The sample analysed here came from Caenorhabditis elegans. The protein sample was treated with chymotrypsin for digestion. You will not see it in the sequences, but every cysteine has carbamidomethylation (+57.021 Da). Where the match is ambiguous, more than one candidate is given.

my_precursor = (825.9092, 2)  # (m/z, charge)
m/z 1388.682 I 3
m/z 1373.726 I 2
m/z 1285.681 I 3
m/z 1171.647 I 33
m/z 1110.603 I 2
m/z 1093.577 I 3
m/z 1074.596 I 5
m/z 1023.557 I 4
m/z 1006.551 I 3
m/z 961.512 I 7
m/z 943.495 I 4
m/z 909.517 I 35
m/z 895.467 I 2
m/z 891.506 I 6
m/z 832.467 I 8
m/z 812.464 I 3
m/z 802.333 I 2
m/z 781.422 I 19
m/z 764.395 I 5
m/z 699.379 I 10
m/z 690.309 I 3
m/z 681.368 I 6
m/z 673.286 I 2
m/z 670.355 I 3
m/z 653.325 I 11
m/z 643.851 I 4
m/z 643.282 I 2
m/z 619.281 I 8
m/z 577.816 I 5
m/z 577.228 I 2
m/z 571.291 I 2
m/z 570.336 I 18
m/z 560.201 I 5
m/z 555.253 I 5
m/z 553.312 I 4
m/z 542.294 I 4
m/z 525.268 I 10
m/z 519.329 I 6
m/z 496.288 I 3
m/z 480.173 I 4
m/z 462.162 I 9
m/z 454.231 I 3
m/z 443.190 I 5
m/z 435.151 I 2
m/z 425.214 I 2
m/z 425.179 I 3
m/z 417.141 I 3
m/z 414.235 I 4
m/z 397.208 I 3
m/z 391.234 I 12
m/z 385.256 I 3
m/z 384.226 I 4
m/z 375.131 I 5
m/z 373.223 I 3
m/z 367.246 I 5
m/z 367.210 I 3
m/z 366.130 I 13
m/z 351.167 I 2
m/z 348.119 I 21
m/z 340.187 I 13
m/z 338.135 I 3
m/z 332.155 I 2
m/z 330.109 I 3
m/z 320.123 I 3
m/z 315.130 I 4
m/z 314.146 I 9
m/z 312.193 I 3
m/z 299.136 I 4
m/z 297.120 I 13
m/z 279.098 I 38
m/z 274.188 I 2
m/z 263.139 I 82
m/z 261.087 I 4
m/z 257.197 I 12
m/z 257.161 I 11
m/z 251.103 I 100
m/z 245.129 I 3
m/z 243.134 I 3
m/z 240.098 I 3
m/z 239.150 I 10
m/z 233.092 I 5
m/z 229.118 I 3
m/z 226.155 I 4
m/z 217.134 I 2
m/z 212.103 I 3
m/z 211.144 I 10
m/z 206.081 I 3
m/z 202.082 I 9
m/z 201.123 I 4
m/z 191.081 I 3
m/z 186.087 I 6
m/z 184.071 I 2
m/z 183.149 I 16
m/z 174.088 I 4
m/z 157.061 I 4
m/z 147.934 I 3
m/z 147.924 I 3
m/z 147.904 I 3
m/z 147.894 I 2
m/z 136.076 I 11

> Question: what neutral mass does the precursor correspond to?
From (m/z − 1.00728) × 2 we get 1649.804 Da.

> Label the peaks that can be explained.
263.139 y2 +PF
391.234 y3 +K
519.329 y4 +K
832.467 y7 +GQQ
961.512 y8 +E
1074.596 y9 +L
1171.647 y10 +P
1285.681 y11 +N
279.098 b2 +DY
366.130 b3 +S
480.173 b4 +N
577.228 b5 +P
690.309 b6 +L
1388.682 b12
245.129 y2-18
373.223 y3-18
943.495 y8-18
577.816 y10-17^2
261.087 b2-18
348.119 b3-18
462.162 b4-18
560.201 b5-17
673.286 b6-17
802.333 b7-17
251.103 a2
338.135 a3
174.088 int(SN-28)
183.149 int(PL-28)
184.071 int(SN-18)
186.087 int(GQ)
202.082 int(SN)
211.144 int(PL)
212.103 int(NP)
226.155 int(KP)
243.134 int(LE)
257.161 int(QK)
257.197 int(KK)
297.120 int(EGQ-18)
299.136 int(SNP)
314.146 int(GQQ)
315.130 int(EGQ)
340.187 int(PLE)
385.256 int(QKK)
397.208 int(PLEG)
443.190 int(EGQQ)
454.231 int(NPLE)
525.268 int(PLEGQ)
653.325 int(PLEGQQ)
136.076 immonium Y

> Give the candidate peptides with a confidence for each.
DYSNPLEGQQKKPF, 0.99

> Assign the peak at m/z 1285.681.
m/z: 1285.681 | Ion: y11 | Description: the last 11 residues (NPLEGQQKKPF), charge 1+

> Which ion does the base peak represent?
m/z 251.103 is labelled a2, which refers to the first 2 residues (DY), charge 1+, minus CO.